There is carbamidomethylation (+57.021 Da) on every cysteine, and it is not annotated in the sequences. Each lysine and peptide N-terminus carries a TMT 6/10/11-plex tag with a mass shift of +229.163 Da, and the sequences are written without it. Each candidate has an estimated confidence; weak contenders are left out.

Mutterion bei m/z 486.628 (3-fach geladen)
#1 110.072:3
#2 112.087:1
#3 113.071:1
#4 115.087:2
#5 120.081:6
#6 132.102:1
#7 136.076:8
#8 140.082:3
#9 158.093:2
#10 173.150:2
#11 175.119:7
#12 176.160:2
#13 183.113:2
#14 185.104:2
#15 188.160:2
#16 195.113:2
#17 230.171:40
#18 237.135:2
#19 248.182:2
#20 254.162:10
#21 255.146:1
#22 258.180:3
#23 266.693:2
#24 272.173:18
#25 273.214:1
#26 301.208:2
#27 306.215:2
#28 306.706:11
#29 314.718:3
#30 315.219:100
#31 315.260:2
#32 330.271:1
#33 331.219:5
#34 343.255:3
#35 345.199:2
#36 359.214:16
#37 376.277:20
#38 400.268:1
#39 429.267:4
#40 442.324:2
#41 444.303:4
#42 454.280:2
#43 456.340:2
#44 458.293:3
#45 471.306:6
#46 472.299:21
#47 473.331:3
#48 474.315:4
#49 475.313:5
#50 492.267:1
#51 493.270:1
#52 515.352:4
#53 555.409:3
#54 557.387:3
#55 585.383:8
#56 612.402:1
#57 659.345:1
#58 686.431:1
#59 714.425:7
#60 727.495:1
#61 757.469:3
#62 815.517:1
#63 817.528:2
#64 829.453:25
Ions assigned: 112.087 (immonium R-NH3), 230.171 (cleaved tag), 254.162 (int. PR), 258.180 (y2-NH3++), 266.693 (y2++), 306.706 (y3-NH3++), 315.219 (y3++), 331.219 (a1), 359.214 (b1), 376.277 (y1), 444.303 (a2), 472.299 (b2), 515.352 (y2-NH3), 557.387 (a3), 585.383 (b3), 612.402 (y3-NH3), 686.431 (a4), 714.425 (b4), 829.453 (b5)
Match: ELIEDPRK
Probability correct: 0.99
Formula: C59[13C]8H114N14[15N]2O19; Theoretical neutral mass: 1456.8655 Da; Bonds covered: 7 of 7; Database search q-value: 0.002; Organism: Saccharomyces cerevisiae

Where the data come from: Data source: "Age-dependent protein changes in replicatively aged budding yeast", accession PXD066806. In terms of species, the sample is from Saccharomyces cerevisiae. Conditions of this sample: strain: BY4743 (diploid); material: isolated nuclei. Peptides were produced with trypsin as the protease. These spectra were measured on Q Exactive.